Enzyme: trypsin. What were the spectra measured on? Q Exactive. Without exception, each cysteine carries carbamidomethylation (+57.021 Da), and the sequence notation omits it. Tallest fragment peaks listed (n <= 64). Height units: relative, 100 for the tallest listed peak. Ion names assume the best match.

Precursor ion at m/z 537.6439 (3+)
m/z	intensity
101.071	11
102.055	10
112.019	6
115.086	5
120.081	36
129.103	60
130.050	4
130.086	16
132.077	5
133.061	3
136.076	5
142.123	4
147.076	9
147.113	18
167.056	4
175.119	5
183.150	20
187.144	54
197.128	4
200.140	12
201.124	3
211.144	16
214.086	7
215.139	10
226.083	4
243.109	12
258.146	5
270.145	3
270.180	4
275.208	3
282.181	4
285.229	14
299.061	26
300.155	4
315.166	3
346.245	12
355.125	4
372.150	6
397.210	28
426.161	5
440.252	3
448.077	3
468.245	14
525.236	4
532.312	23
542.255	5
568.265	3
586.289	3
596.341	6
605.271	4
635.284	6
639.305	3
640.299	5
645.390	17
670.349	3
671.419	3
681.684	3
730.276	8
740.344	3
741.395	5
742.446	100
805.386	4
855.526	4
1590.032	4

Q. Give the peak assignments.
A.
y1	147.113
y2	275.208
y3	346.245
y5	532.312
y6	645.390
y7	742.446
y8	855.526
b2	215.139
b5	586.289
y1-18	129.103
y1-17	130.086
y5-17(2+)	258.146
b2-18	197.128
b6-18	639.305
b6-17	640.299
a2	187.144
int(IP-28)	183.150
int(AK)	200.140
int(IP)	211.144
int(NQ)	243.109
int(PLA)	282.181
int(EAV)	300.155
int(DAK)	315.166
int(NQE)	372.150
int(PLAD)	397.210
int(PLADA)	468.245
int(PLADAK)	596.341
Imm-Q	101.071
Imm-E	102.055

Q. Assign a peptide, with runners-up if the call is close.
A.
1. TLNQEAVIPLADAKK (0.99)

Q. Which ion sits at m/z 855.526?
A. The annotation at m/z 855.526 is y8, which stands for the last 8 residues (IPLADAKK), charge 1+.

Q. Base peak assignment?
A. The annotation at m/z 742.446 is y7, which stands for the last 7 residues (PLADAKK), charge 1+.

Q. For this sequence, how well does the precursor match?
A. Referenced to the computed m/z of 537.6419, the error is +3.7 ppm.

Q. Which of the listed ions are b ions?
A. b2 and b5.